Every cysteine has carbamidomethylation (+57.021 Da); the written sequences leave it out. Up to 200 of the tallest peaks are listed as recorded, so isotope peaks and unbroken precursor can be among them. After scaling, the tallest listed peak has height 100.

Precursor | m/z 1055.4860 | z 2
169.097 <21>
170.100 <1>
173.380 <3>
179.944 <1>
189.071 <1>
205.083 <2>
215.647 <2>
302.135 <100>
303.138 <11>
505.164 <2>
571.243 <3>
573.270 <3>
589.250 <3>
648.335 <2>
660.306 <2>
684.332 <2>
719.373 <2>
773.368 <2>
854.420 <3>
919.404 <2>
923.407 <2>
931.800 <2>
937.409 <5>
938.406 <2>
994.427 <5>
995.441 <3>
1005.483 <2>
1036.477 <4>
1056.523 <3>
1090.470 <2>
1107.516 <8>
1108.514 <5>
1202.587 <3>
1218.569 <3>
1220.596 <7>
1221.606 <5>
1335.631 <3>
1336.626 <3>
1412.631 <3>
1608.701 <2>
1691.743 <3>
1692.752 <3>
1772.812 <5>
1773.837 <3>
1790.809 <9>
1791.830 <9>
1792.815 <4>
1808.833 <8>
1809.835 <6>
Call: AIMDAASGGYGLIDGTDTVPAD
Posterior probability: 0.99
Close rivals: -
PTMs: none
Molecular formula: C89H140N22O35S
Calculated mass: 2108.9572 Da
Intensity explained: 76%
Cleavages seen: 11 of 21
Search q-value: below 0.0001
From protein: Heme-binding protein A (hbpA, A0A0D8FTQ9)
Termini: one end was not made by the enzyme
Peak labels: 205.083 [y2], 302.135 [y3], 1336.626 [y13], 573.270 [b6], 660.306 [b7], 937.409 [b10], 994.427 [b11], 1107.516 [b12], 1220.596 [b13], 1335.631 [b14], 1608.701 [b17], 1808.833 [b19], 919.404 [b10-18], 1202.587 [b13-18], 1691.743 [b18-18], 1790.809 [b19-18], 169.097 [int(PA)], 170.100 [int(PA)+i], 303.138 [y3+i], 938.406 [b10+i], 1108.514 [b12+i], 1221.606 [b13+i], 1692.752 [b18-18+i], 1809.835 [b19+i]

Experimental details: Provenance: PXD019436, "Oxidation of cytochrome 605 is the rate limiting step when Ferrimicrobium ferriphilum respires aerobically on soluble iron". The sample was taken from Ferrimicrobium acidiphilum DSM 19497. Conditions of this sample: strain: DSM 19497; material: cells. Proteins were cut into peptides with trypsin. Which instrument and fragmentation? Orbitrap Fusion and HCD.